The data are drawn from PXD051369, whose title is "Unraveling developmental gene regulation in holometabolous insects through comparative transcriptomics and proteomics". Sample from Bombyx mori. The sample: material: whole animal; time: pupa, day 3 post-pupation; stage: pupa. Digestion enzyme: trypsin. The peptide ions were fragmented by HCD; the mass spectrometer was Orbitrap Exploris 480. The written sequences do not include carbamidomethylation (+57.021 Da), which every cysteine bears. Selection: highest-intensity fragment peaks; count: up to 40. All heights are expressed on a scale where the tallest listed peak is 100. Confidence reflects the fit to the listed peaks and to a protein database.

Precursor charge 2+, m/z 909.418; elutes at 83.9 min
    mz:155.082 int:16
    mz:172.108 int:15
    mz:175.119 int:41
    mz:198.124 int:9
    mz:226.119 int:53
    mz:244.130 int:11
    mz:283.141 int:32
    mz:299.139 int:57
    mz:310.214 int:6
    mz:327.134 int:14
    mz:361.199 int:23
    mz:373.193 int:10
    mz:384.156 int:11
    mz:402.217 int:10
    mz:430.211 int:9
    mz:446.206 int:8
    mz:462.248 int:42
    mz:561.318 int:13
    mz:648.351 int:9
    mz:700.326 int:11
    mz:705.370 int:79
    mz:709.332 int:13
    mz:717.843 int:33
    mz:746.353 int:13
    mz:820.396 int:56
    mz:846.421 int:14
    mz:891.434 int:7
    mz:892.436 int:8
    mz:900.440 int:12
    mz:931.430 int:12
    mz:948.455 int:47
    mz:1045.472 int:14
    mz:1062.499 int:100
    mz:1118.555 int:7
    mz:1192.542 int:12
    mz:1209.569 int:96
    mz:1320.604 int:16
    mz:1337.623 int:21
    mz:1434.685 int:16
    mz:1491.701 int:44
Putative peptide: YYGPQFNQDGSVTWR
Conf.: confident, 99%
Molecular formula: C83H112N22O25
Calculated mass: 1816.8169 Da
Matched intensity: 90%
Backbone bonds with an ion: 13 of 14
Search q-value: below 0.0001
Source protein: 1,4-alpha-glucan branching enzyme (A0A8R2GAR6)
Residues: 65-79
Organism: Bombyx mori
Peaks accounted for:
175.119 y(1)
361.199 y(2)
462.248 y(3)
561.318 y(4)
648.351 y(5)
705.370 y(6)
820.396 y(7)
948.455 y(8)
1062.499 y(9)
1209.569 y(10)
1337.623 y(11)
1434.685 y(12)
717.843 y(12)²⁺
1491.701 y(13)
746.353 y(13)²⁺
327.134 b(2)
384.156 b(3)
931.430 y(8)-NH3
1045.472 y(9)-NH3
1192.542 y(10)-NH3
1320.604 y(11)-NH3
709.332 y(12)-NH3²⁺
299.139 a(2)
155.082 internal GP
198.124 internal PQ-CO
226.119 internal PQ
244.130 internal GSV
283.141 internal GPQ
430.211 internal GPQF
446.206 internal YGPQ